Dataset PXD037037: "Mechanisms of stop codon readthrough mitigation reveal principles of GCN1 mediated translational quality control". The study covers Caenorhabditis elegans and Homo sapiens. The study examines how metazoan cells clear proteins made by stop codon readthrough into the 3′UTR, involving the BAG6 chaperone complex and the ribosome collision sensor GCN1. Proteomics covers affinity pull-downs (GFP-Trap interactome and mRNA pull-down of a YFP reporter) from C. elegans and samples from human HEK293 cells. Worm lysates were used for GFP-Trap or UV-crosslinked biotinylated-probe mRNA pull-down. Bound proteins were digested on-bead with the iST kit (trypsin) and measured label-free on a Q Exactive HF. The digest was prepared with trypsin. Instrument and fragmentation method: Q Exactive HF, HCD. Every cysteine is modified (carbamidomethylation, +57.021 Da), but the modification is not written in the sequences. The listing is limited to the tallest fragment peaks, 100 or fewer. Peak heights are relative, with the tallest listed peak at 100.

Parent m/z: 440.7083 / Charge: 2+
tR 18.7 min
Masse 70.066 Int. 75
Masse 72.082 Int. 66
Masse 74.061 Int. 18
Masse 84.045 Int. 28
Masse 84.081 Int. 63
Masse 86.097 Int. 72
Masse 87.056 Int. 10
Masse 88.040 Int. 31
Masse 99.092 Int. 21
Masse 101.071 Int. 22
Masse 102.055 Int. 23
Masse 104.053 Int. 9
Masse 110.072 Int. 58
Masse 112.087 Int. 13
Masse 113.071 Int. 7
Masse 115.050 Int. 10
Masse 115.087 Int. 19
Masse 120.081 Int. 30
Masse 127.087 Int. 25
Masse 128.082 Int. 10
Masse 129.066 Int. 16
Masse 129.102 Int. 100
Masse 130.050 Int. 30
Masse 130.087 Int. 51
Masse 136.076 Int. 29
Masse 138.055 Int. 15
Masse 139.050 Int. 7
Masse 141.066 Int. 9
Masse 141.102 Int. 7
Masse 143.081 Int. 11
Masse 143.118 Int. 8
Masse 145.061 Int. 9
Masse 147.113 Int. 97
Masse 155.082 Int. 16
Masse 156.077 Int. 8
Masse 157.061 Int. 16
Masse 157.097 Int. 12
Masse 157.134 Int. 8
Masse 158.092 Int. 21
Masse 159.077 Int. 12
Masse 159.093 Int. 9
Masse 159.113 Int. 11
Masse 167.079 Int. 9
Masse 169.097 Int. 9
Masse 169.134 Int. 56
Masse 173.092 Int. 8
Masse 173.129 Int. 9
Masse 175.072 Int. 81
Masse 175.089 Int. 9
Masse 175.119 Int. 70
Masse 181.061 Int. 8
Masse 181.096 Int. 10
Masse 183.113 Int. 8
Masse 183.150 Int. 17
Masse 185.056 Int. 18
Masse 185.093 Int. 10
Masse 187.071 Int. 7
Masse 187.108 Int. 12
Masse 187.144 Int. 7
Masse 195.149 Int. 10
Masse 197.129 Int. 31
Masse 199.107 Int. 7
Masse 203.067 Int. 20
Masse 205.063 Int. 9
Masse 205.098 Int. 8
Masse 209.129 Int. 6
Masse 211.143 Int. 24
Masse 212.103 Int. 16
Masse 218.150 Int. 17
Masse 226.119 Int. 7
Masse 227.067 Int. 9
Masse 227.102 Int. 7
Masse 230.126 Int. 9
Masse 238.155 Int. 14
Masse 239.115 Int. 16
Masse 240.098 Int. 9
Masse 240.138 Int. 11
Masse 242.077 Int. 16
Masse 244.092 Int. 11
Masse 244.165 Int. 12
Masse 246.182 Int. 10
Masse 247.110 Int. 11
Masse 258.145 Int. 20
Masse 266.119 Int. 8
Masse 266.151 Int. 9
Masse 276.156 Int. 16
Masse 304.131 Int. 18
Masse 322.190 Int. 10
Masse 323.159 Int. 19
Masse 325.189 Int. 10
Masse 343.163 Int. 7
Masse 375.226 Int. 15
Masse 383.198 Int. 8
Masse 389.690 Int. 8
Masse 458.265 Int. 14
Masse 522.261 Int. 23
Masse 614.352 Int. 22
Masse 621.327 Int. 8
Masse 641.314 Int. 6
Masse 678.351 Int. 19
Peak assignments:
147.11,y1 +K
276.16,y2 +E
375.23,y3 +V
522.26,y4 +M(ox)
621.33,y5 +V
678.35,y6 +G
383.20,y7^2 +S
203.07,b2 +DS
129.10,y1-H2O
130.09,y1-NH3
258.15,y2-H2O
458.27,y4-CH4SO
614.35,y6-CH4SO
185.06,b2-H2O
242.08,b3-H2O
88.04,a1
175.07,a2
304.13,int(GVM(ox))
72.08,Imm-V
84.05,Imm-E-H2O
84.08,Imm-K-NH3
102.06,Imm-E
104.05,Imm-M
Sequences that fit:
1. DSGVM(ox)VEK [0.99]
Mods: oxidation on M5; Chemical formula: C35H61N9O15S; Bonds covered: 7 of 7; Residues whose order the peaks leave open: none